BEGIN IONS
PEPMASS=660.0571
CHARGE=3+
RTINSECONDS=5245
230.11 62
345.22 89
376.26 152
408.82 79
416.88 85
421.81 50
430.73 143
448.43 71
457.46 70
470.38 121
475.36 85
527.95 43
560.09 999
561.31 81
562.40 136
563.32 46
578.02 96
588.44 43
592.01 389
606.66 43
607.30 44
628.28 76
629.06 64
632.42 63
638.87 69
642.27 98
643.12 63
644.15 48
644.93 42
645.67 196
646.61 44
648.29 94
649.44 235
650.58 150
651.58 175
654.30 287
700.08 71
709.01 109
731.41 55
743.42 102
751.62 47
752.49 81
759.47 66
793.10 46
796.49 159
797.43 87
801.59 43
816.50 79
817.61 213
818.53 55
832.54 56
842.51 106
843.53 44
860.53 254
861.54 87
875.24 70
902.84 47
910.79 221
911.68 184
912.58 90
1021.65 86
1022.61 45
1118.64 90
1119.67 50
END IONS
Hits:
1) [+229.1629]-DK[+229.1629]GTPPQFSSVK[+229.1629] 0.99
Modifications: a TMT 6/10/11-plex tag on the N-terminus, a TMT 6/10/11-plex tag on K2 and a TMT 6/10/11-plex tag on K12 | Formula: C81[13C]12H151N18[15N]3O25 | Share of listed intensity explained: 61% | Bond coverage: 11 of 11 | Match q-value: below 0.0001 | Protein: Protocadherin Fat 1 (FAT1, Q14517) | Location: 340-351 | Organism: Homo sapiens | Observed mass: 1977.149 Da | Stretches of unproven order: none
Peak identities: b1 345.22, y1 376.26, b4++ 430.73, y2 475.36, b6++ 527.95, y8++ 560.09, y3 562.40, y3 isotope 563.32, b7++ 592.01, y4-NH3 632.42, y10++ 638.87, y4 649.44, p-H2O+++ 654.30, b9++ 709.01, a3 731.41, b10-H2O++ 743.42, b10++ 752.49, b3 759.47, b11-H2O++ 793.10, y5 796.49, y5 isotope 797.43, y11++ 817.61, a4 832.54, b4-H2O 842.51, b4 860.53, b4 isotope 861.54, y7 1021.65, y7 isotope 1022.61, y8 1118.64, y8 isotope 1119.67

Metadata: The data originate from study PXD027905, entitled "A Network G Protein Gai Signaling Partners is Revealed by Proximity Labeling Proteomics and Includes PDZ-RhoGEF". Sample organism: Homo sapiens. Enzyme: trypsin. These are CID spectra acquired on Orbitrap Fusion. Expect fragment mass errors of up to 0.5 m/z.